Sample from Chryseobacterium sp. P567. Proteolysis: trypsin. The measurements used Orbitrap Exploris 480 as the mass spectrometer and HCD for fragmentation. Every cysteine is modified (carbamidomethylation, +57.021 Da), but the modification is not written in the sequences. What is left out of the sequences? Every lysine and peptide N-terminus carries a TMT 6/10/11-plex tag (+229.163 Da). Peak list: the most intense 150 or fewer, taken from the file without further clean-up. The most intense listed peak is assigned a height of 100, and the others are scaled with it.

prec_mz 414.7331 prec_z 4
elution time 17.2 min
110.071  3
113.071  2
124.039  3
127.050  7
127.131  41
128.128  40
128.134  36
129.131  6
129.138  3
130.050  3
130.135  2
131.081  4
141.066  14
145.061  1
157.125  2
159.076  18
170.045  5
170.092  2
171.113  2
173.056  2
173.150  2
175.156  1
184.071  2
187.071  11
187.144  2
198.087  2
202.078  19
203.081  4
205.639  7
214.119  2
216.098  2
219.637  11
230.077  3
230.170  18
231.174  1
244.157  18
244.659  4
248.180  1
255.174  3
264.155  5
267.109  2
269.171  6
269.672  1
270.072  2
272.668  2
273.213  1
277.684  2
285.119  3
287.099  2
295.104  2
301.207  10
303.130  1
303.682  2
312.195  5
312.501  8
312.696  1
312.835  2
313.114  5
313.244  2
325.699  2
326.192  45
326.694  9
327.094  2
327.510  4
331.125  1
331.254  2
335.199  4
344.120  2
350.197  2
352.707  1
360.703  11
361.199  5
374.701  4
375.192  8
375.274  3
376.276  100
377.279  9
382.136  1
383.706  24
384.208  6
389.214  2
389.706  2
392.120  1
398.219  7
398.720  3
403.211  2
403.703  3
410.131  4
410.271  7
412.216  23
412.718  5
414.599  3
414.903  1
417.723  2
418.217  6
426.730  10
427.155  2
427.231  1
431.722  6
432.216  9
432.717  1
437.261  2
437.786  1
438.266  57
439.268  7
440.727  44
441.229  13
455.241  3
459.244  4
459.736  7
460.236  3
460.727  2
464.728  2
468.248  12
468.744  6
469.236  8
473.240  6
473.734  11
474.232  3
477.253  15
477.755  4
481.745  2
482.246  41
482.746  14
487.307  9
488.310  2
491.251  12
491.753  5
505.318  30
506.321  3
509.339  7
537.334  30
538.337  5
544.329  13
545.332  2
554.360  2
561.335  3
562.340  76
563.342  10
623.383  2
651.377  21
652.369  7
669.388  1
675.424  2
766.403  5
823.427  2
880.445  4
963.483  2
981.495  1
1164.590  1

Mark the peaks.
y1 +K 376.276
y2 +E 505.318
y3 +G 562.340
y4 +L 675.424
b1 +A 301.207
b2 +H 438.266
b2^2 219.637
b3 +V 537.334
b3^2 269.171
b4 +N 651.377
b4^2 326.192
b5 +N(deam) 766.403
b5^2 383.706
b6 +G 823.427
b6^2 412.216
b7 +G 880.445
b7^2 440.727
b8 +T 981.495
b8^2 491.251
y2-H2O 487.307
y2-H2O^2 244.157
y3-H2O 544.329
y3-H2O^2 272.668
b5-H2O^2 374.701
b5-NH3^2 375.192
b6-H2O^2 403.211
b6-NH3^2 403.703
b7-H2O^2 431.722
b7-NH3^2 432.216
b8-H2O 963.483
b8-H2O^2 482.246
a1 273.213
a2 410.271
a3 509.339
a4 623.383
int(GT-CO) 131.081
int(GT-H2O) 141.066
int(N(deam)G-CO) 145.061
int(GT) 159.076
int(LG) 171.113
int(N(deam)G) 173.056
int(GE) 187.071
int(GGT-H2O) 198.087
int(VN) 214.119
int(GGT) 216.098
int(NN(deam)) 230.077
int(NN(deam)G) 287.099
int(N(deam)GGT) 331.125
int(NN(deam)GG) 344.120
immonium H 110.071
whole tag 230.170
reporter 127.131
reporter 128.128
reporter 128.134
reporter 129.131
reporter 129.138
reporter 130.135
whole tag M+1 231.174
y2-H2O^2 M+1 244.659
b3^2 M+1 269.672
b4^2 M+1 326.694
y1 M+1 377.279
b5^2 M+1 384.208
b6^2 M+1 412.718
b7-NH3^2 M+1 432.717
b2 M+1 439.268
b7^2 M+1 441.229
b8-H2O^2 M+1 482.746
y2-H2O M+1 488.310
b8^2 M+1 491.753
y2 M+1 506.321
b3 M+1 538.337
y3-H2O M+1 545.332
y3 M+1 563.342

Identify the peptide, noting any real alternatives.
AHVNN(deam)GGTLGEK
Confidence: very strong